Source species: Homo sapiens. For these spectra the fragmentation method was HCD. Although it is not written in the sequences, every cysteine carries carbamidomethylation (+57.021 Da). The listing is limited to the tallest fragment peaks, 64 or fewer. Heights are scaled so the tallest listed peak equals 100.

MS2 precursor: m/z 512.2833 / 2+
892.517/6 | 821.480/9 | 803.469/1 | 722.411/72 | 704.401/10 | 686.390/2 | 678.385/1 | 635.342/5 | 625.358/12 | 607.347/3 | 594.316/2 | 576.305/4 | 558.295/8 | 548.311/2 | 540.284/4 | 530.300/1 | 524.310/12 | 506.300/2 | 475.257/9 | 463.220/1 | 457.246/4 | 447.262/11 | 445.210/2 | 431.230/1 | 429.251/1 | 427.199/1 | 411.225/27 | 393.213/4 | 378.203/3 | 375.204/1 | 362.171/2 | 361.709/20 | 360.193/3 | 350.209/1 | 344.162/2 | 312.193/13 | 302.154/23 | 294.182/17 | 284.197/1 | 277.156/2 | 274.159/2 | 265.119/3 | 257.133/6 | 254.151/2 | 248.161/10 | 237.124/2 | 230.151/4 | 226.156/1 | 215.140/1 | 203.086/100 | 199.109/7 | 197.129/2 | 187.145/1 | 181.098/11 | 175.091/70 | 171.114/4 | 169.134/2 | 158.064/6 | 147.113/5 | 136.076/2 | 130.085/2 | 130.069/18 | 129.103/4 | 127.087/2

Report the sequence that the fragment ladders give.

Charge 2+ and m/z 512.2833 put the neutral mass of the precursor at 1022.552 Da.

y series, reading in from the C-terminus, initial value water plus a proton (19.018):
y1 147.113: +128.095 = K
y2 248.161: +101.048 = T
y3 411.225: +163.064 = Y
y4 524.310: +113.085 = L/I
y5 625.358: +101.048 = T
y6 722.411: +97.053 = P
y7 821.480: +99.069 = V
y8 892.517: +71.037 = A
From: last y ion; to: whole peptide (MH+); difference: 131.04 = M

b series, reading in from the N-terminus, initial value a proton (1.007):
b2 203.086: +202.079 = maybe A + M, or D + S, or T + T; order not shown
b3 302.154: +99.068 = V

Match: MAVPTIYTK, calculated mass 1022.547 Da. The steps do not tell L from I, so the letters chosen there are not shown by the ladders.

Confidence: very strong
Fragment matches: 147.113 y1 | 248.161 y2 | 411.225 y3 | 524.310 y4 | 625.358 y5 | 722.411 y6 | 361.709 y6++ | 821.480 y7 | 892.517 y8 | 203.086 b2 | 302.154 b3 | 129.103 y1-H2O | 130.085 y1-NH3 | 230.151 y2-H2O | 393.213 y3-H2O | 506.300 y4-H2O | 607.347 y5-H2O | 704.401 y6-H2O | 803.469 y7-H2O | 175.091 a2 | 274.159 a3 | 169.134 VP-CO internal | 171.114 AV internal | 181.098 PT-H2O internal | 187.145 TI-CO internal | 197.129 VP internal | 199.109 PT internal | 215.140 TI internal | 237.124 YT-CO internal | 265.119 YT internal | 277.156 IY internal | 294.182 PTI-H2O internal | 312.193 PTI internal | 360.193 TIY-H2O internal | 378.203 TIY internal | 475.257 PTIY internal | 576.305 PTIYT internal | 136.076 Imm-Y